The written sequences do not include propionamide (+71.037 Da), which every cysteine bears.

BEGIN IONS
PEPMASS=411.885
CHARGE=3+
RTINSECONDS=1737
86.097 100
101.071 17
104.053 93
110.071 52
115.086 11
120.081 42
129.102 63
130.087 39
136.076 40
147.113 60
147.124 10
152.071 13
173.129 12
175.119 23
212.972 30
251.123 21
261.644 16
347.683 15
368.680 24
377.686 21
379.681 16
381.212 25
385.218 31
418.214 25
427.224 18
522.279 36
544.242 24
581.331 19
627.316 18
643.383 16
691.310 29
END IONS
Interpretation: RVEHMTVYAK
Conf.: very high
Explained intensity: 64% | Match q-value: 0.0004 | From protein: Glycerophosphocholine choline phosphodiesterase ENPP6 (ENPP6, F1N5C8) | Protein's organism: Bos taurus | Residues whose order the peaks leave open: R1-E3, Y8-A9
Explained peaks: Imm-M 104.053, Imm-H 110.071, b2-NH3 2+ 120.081, y1-H2O 129.102, y1-NH3 130.087, Imm-Y 136.076, y1 147.113, b4 2+ 261.644, y6-H2O 2+ 347.683, b6-H2O 2+ 368.680, b6 2+ 377.686, y3 381.212, b3 385.218, b7-H2O 2+ 418.214, b7 2+ 427.224, b4 522.279, y5 581.331

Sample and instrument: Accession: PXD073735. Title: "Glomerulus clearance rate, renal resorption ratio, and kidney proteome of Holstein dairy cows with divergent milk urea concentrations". The sample under study is from Bos taurus. The digestion used trypsin. The mass spectrometer used for acquisition was Q Exactive HF.